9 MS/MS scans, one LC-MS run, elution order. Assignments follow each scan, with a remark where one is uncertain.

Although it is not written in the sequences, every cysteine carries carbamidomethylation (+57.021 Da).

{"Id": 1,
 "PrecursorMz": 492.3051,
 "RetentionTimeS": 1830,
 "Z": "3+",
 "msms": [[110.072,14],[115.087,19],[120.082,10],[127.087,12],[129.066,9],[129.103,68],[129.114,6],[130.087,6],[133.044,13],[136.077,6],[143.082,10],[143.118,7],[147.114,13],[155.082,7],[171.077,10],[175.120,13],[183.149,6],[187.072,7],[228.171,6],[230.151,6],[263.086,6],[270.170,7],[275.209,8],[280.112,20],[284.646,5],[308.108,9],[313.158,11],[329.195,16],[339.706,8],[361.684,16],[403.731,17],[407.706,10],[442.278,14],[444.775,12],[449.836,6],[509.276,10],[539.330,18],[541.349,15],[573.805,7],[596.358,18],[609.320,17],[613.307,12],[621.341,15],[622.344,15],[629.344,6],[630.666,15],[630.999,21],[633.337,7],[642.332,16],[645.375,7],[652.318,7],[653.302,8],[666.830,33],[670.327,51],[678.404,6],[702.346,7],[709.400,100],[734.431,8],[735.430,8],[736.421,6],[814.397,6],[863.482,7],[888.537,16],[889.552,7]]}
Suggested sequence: TKEKVPLHVIGPR with an M+1 precursor (highly likely, 90%)
Share of listed intensity explained: 14%
Precursor neutral mass: 1473.893 Da (M+1 peak)
Fragment ions: y(3) (329.195), y(8) (888.537), y(5) (541.349), imm H (110.072), y(4) (442.278), y(1) (175.120), y(8) 2+ (444.775), y(6) 2+ (339.706), y(6) (678.404), imm R (129.114), b(2) (230.151)

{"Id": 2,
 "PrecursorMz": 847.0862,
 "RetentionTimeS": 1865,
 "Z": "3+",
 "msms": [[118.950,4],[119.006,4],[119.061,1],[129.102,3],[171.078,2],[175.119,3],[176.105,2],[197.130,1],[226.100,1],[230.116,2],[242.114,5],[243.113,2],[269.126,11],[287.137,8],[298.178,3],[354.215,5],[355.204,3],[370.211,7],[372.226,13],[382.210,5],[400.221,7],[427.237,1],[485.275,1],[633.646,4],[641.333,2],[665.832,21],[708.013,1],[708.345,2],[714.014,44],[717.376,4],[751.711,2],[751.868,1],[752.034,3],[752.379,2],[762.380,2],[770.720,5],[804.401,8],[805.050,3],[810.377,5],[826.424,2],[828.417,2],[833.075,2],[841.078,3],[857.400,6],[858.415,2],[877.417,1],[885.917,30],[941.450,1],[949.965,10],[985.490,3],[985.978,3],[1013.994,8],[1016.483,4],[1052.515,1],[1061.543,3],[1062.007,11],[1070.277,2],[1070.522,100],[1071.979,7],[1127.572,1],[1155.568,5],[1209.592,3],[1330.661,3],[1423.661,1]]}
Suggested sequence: GATGLP[Oxidation]GAKGPNGDTGRP[Oxidation]GEP[Oxidation]GLMGAR (more likely than not, 65%); GATGLP[Oxidation]GAKGPNGDTGRP[Oxidation]GEPGLM[Oxidation]GAR (less likely, 5%)
Precursor neutral mass: 2538.237 Da
Fragment ions for the leading candidate: y(22) 2+ (1070.522), y(18) 2+ (885.917), y(13) 2+ (665.832), a(5) (372.226), y(22)-NH3 2+ (1062.007), b(4)-H2O (269.126), y(19) 2+ (949.965), b(4) (287.137), y(25) 3+ (804.401), y(21) 2+ (1013.994), internal-P[Oxidation]GAK (370.211), b(5) (400.221), y(17) 2+ (857.400), y(24) 3+ (770.720), b(5)-H2O (382.210), internal-AKGP (354.215), y(24) 2+ (1155.568), internal-P[Oxidation]GA (242.114), y(10) (1016.483), y(7) (717.376), y(20) 2+ (985.490), parent-H2O 3+ (841.078), y(1) (175.119), b(14) (1209.592), y(13) (1330.661), b(17) 2+ (762.380), b(3) (230.116), internal-P[Oxidation]G (171.078), y(8)-H2O (828.417), b(8) (641.333), y(15) 2+ (751.868), y(19)-NH3 2+ (941.450)

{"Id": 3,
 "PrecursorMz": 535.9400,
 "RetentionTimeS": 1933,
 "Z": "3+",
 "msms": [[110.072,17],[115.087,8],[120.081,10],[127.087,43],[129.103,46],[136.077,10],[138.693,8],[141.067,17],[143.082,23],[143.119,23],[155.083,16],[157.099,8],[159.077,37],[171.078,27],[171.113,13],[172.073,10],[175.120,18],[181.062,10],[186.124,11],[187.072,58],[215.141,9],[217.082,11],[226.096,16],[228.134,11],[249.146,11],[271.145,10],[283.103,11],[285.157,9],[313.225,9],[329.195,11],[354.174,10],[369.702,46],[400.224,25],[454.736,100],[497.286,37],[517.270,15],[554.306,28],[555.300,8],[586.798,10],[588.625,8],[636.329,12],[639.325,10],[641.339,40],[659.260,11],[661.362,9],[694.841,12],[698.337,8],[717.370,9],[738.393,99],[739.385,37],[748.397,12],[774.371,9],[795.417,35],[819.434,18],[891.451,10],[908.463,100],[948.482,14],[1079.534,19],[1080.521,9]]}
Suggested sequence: GEIGAVGNP[Oxidation]GPSGPAGPR (highly likely, 90%)
Precursor mass error: +4.7 ppm
Share of listed intensity explained: 68%
Protein: Collagen alpha-2(I) chain (COL1A2, A0ABM5GML4)
Residues: 246-263
Precursor neutral mass: 1604.798 Da
Fragment ions: y(10) 2+ (454.736), y(10) (908.463), y(8) (738.393), b(2) (187.072), internal-VG-CO (129.103), y(8) 2+ (369.702), internal-GP-CO (127.087), y(7) (641.339), y(5) (497.286), a(2) (159.077), y(9) (795.417), y(6) (554.306), internal-P[Oxidation]G (171.078), internal-P[Oxidation]G-CO (143.082), internal-IG-CO (143.119), y(12) (1079.534), y(1) (175.120), internal-GP (155.083), internal-IG (171.113), internal-GAV (228.134), y(3) (329.195), y(5) 2+ (249.146), internal-GN (172.073), internal-GAVG (285.157), internal-VG (157.099)

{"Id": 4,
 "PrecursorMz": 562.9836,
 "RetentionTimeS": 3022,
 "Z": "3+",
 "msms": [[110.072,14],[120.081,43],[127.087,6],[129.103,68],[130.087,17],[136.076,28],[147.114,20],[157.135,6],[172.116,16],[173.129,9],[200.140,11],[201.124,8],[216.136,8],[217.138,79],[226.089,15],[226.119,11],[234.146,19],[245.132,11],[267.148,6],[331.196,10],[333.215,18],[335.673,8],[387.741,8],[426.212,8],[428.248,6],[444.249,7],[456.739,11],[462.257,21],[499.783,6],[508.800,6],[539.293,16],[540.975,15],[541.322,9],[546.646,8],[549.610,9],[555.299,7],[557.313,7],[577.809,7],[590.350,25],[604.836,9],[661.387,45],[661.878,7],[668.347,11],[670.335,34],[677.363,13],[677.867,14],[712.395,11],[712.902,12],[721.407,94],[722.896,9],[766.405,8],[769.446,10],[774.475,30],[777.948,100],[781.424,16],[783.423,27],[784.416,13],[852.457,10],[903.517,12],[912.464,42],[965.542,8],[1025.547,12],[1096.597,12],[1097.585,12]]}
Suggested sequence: MLGRPDIELAKEVSK with an M+1 precursor (almost certain, 99%)
Share of listed intensity explained: 71%
Precursor neutral mass: 1685.929 Da (M+1 peak)
Fragment ions: y(14) 2+ (777.948), y(13) 2+ (721.407), a(2) (217.138), y(1)-H2O (129.103), y(6) (661.387), b(8) (912.464), b(6) (670.335), y(7) (774.475), b(7) (783.423), y(5) (590.350), y(4) (462.257), y(1) (147.114), y(2) (234.146), y(3) (333.215), y(1)-NH3 (130.087), b(12) 2+ 13C (677.867), b(12) 2+ (677.363), b(10) (1096.597), b(9) (1025.547), y(13)-NH3 2+ (712.902), y(8) (903.517), b(8) 2+ (456.739), internal-AK (200.140), b(2) (245.132), y(13)-H2O 2+ (712.395), y(14)-NH3 2+ (769.446), y(6) 2+ (331.196), y(2)-H2O (216.136), y(7) 2+ (387.741), b(7)-NH3 (766.405), b(6) 2+ (335.673), internal-GRPD (426.212), y(4)-H2O (444.249), y(10)-H2O 2+ (557.313), y(9) 2+ (508.800)

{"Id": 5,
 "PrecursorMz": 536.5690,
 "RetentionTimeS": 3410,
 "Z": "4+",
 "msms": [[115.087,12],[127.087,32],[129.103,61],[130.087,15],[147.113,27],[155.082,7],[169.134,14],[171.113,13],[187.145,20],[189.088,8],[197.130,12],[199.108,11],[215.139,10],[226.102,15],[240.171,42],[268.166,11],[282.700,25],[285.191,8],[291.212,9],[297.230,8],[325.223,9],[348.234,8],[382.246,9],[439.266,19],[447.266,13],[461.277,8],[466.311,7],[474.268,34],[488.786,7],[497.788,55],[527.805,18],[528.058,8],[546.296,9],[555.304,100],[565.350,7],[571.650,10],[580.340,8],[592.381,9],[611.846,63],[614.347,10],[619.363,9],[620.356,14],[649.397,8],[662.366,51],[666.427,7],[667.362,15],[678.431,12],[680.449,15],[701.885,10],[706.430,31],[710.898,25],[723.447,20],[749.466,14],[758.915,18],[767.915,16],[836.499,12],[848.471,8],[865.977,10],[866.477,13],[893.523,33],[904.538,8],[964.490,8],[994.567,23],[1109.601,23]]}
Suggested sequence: none found
Precursor neutral mass: 2142.247 Da

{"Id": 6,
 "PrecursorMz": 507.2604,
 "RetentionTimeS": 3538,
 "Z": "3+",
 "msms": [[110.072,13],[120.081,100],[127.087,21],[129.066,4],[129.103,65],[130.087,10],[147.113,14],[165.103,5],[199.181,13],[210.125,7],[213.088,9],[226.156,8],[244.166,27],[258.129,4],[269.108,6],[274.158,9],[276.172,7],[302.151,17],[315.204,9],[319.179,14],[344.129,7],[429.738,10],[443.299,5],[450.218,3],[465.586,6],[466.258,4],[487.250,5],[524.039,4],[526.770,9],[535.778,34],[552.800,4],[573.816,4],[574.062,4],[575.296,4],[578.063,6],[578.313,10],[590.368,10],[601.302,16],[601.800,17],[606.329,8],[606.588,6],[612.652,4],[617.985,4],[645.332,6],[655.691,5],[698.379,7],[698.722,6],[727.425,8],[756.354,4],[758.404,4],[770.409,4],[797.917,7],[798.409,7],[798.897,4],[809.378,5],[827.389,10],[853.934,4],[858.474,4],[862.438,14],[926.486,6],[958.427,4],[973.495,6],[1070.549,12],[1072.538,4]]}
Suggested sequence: FRMPEMHFKAPK with an M+1 precursor (highly likely, 90%)
Share of listed intensity explained: 42%
Protein: Neuroblast differentiation-associated protein AHNAK (AHNAK, A0ABM5F573)
Residues: 3672-3683
Precursor neutral mass: 1518.759 Da (M+1 peak)
Fragment ions: imm F (120.081), y(1)-H2O (129.103), y(2) (244.166), y(1) (147.113), imm H (110.072), y(5) (590.368), y(1)-NH3 (130.087), y(7) 2+ (429.738), y(3) (315.204), y(6) (727.425), y(2)-H2O (226.156), y(4) (443.299), b(4)-NH3 2+ (258.129), y(7) (858.474)

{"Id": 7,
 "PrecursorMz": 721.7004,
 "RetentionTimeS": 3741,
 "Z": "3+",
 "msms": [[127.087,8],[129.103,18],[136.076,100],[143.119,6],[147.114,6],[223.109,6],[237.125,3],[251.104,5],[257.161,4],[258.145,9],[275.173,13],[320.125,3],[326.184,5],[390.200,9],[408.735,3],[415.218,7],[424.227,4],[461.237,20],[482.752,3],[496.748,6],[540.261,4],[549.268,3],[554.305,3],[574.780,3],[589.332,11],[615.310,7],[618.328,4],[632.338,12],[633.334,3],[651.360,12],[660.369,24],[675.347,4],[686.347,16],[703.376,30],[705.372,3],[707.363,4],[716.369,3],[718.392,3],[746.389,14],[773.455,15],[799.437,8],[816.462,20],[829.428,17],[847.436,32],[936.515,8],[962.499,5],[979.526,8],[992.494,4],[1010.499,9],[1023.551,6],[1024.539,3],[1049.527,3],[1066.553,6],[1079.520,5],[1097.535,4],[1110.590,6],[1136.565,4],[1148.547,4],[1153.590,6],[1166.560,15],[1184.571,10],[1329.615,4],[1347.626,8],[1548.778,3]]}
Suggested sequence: KALSSMGATYSSYLAK[Carbamyl]ADQK (highly likely, 90%)
Precursor mass error: +5.4 ppm
Share of listed intensity explained: 77%
Protein: Troponin T, fast skeletal muscle (TNNT3, A0ABM5FL80)
Residues: 128-147
Precursor neutral mass: 2162.079 Da
Fragment ions: imm Y (136.076), b(9) (847.436), y(6) (703.376), y(7) (816.462), y(4) (461.237), y(1)-H2O (129.103), b(9)-H2O (829.428), y(6)-NH3 (686.347), b(12)-H2O (1166.560), b(8) (746.389), y(2) (275.173), y(5) (632.338), b(12) (1184.571), y(2)-NH3 (258.145), b(10) (1010.499), y(3) (390.200), y(8) (979.526), y(7)-NH3 (799.437), b(13) (1347.626), y(5)-NH3 (615.310), b(9)-H2O 2+ (415.218), y(9) (1066.553), internal-YS-CO (223.109), b(10)-H2O 2+ (496.748), y(10) (1153.590), y(1) (147.114), b(11)-H2O (1079.520), internal-YS (251.104), y(8)-NH3 (962.499), b(11) (1097.535), b(6) (618.328), y(2)-H2O (257.161), b(9) 2+ (424.227), b(10)-H2O (992.494), b(7) (675.347), b(11)-H2O 2+ (540.261), y(10)-NH3 (1136.565), b(13)-H2O (1329.615), b(11) 2+ (549.268), y(9)-NH3 (1049.527), a(8) (718.392), y(7) 2+ (408.735)

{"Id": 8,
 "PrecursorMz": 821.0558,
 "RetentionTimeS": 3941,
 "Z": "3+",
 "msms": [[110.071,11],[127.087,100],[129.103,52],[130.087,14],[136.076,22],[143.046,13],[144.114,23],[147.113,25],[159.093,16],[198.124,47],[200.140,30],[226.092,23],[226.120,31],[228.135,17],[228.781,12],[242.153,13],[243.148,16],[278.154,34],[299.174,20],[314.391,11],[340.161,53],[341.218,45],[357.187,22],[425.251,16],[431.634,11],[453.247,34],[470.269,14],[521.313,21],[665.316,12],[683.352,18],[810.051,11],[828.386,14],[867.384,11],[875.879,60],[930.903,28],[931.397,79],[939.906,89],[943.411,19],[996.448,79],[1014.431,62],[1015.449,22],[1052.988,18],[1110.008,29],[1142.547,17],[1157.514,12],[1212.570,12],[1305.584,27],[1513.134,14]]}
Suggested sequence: K[Carbamyl]ANLIQSDNEYKADYNSWMK (highly likely, 90%)
Precursor mass error: +3.1 ppm
Share of listed intensity explained: 74%
Protein: Nebulin isoform X1 (NEB, A0ABM5F1Q5)
Residues: 934-953
Precursor neutral mass: 2460.146 Da
Fragment ions: y(15) 2+ (939.906), y(16) 2+ (996.448), y(15)-NH3 2+ (931.397), y(8) (1014.431), y(14) 2+ (875.879), b(3)-NH3 (340.161), y(1)-H2O (129.103), internal-NLI (341.218), y(2) (278.154), b(4)-NH3 (453.247), b(2)-NH3 (226.120), internal-KA (200.140), y(18) 2+ (1110.008), y(15)-H2O 2+ (930.903), y(10) (1305.584), y(1) (147.113), a(1) (144.114), imm Y (136.076), b(3) (357.187), internal-ANL (299.174), y(7) (943.411), y(17) 2+ (1052.988), y(9) (1142.547), internal-NL (228.135), b(2) (243.148), imm W (159.093), y(6) (828.386), b(4) (470.269), y(1)-NH3 (130.087), internal-IQ (242.153), y(5) (665.316)

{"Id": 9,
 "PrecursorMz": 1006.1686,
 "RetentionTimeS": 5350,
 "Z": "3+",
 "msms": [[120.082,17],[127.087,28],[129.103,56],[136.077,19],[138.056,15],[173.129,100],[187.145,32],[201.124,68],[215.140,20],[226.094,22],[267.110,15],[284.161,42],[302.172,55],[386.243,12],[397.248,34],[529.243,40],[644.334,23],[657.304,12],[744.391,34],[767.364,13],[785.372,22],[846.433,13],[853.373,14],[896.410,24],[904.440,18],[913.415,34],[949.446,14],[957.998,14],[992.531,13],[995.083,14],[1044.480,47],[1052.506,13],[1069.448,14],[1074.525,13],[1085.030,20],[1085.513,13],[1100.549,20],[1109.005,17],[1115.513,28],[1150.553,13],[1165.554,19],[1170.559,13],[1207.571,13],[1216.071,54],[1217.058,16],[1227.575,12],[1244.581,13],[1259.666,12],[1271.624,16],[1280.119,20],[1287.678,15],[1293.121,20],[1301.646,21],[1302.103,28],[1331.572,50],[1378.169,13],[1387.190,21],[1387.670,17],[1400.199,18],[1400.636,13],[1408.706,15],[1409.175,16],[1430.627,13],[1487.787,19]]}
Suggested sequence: TVTIK[Carbamyl]TIETRDGEVVSEAMQQQHEML (highly likely, 90%)
Precursor mass error: +6.6 ppm
Share of listed intensity explained: 57%
Protein: Desmin (DES, A0A6J0THG0)
Residues: 437-462
Precursor neutral mass: 3015.484 Da
Fragment ions: a(2) (173.129), b(2) (201.124), b(3) (302.172), y(21) 2+ (1216.071), y(11) (1331.572), y(8) (1044.480), b(3)-H2O (284.161), y(4) (529.243), b(4)-H2O (397.248), b(13) 2+ (744.391), y(7) (913.415), internal-TI-CO (187.145), y(9) (1115.513), y(7)-NH3 (896.410), y(6) (785.372), y(22)-NH3 2+ (1293.121), internal-TI (215.140), y(20) 2+ (1165.554), b(13) (1487.787), y(19) 2+ (1109.005), internal-HE (267.110), y(24) 2+ (1408.706), y(12) (1430.627), y(21)-NH3 2+ (1207.571), y(6)-H2O (767.364), internal-TIK[Carbamyl] (386.243), y(5) (657.304)

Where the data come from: Species listed for the study: Anolis carolinensis and Pogona vitticeps. Sample details: material: back skin. For digestion, trypsin was used. Instrument = Orbitrap Exploris 480; fragmentation = HCD.